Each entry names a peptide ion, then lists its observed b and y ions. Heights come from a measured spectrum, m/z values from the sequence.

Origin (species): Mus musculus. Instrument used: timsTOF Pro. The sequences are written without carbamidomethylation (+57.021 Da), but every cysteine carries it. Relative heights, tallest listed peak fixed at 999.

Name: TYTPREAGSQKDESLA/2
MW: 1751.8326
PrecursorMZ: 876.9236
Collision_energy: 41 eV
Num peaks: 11
619.320 158 b5
662.336 198 y6
748.362 58 b6
790.394 67 y7
819.400 184 b7
876.421 124 b8
877.426 999 y8
934.448 49 y9
963.453 140 b9
1005.485 24 y10
1091.512 109 b10

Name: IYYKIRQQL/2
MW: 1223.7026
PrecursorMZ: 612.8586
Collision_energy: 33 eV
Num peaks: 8
544.320 999 y4
568.313 603 b4
657.404 770 y5
681.397 281 b5
785.499 697 y6
837.498 260 b6
948.562 708 y7
965.557 843 b7

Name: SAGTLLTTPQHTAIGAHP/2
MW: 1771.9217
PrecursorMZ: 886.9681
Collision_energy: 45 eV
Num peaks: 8
317.146 824 b4
381.188 919 y4
543.314 619 b6
565.309 396 y6
644.361 666 b7
666.357 999 y7
803.416 809 y8
1028.527 285 y10

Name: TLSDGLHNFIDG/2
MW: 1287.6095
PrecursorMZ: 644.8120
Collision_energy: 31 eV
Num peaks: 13
302.171 365 b3
417.198 365 b4
451.219 530 y4
565.262 695 y5
702.321 721 y6
724.362 304 b7
815.405 504 y7
838.405 591 b8
872.426 504 y8
985.474 825 b9
987.453 165 y9
1074.485 999 y10
1098.558 391 b10

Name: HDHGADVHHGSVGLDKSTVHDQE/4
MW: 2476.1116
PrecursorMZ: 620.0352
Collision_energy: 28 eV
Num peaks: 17
391.146 640 y3
472.228 663 y8++
503.716 999 b9++
528.205 862 y4
627.273 191 y5
633.238 480 b6
653.787 717 b13++
710.329 69 b14++
728.321 259 y6
732.306 496 b7
736.355 206 y14++
767.843 480 b15++
804.884 595 y15++
815.353 366 y7
869.365 480 b8
873.414 724 y16++
1058.475 625 y9